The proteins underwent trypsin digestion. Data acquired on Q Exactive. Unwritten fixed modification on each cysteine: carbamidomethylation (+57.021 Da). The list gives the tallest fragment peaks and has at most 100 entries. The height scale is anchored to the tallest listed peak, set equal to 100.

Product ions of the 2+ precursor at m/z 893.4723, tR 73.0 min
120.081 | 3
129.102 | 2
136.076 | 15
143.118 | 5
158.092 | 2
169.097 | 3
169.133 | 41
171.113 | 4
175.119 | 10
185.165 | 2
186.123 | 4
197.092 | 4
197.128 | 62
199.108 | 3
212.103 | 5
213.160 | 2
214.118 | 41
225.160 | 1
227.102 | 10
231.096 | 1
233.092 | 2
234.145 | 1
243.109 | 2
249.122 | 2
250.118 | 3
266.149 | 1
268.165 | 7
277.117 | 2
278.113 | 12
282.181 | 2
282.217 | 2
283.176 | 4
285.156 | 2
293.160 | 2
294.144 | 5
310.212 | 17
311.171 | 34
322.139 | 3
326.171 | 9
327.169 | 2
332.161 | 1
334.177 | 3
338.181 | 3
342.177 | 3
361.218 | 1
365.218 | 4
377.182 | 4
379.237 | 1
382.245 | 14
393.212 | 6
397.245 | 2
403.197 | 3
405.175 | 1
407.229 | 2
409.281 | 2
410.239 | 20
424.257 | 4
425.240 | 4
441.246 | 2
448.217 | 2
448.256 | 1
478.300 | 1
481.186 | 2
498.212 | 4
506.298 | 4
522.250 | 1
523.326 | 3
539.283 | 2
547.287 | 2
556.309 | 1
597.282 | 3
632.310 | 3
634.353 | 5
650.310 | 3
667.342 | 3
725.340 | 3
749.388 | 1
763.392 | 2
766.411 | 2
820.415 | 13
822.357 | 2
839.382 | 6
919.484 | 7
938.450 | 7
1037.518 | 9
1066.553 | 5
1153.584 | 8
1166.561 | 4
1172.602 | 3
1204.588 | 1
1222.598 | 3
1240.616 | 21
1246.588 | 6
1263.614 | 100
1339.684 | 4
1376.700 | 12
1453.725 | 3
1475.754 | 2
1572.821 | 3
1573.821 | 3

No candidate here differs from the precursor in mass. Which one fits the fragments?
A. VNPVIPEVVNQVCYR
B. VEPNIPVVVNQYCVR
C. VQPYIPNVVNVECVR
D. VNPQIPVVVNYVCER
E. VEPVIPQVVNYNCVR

A.

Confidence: 0.99
Annotation:
ion	m/z
y1	175.12
y2	338.18
y3	498.21
y4	597.28
y5	725.34
y6	839.38
y7	938.45
y8	1037.52
y9	1166.56
y10	1263.61
y10 2+	632.31
y11	1376.70
y12	1475.75
y13	1572.82
b2	214.12
b3	311.17
b4	410.24
b5	523.33
y1-NH3	158.09
y3-NH3	481.19
y6-NH3	822.36
y10-NH3	1246.59
b2-NH3	197.09
b3-H2O	293.16
b3-NH3	294.14
b4-NH3	393.21
b5-NH3	506.30
a2	186.12
a3	283.18
a4	382.25
internal PV-CO	169.13
internal VI-CO	185.17
internal PV	197.13
internal PE-CO	199.11
internal NP	212.10
internal VI	213.16
internal PE	227.10
internal NQ	243.11
internal PVI	310.21
internal PEV	326.17
internal VNQ	342.18
internal NPVI	424.26
internal PEVV	425.24
internal VVNQ	441.25
internal PEVVN	539.28
internal PEVVNQ	667.34
immonium Y	136.08
y13 M+1	1573.82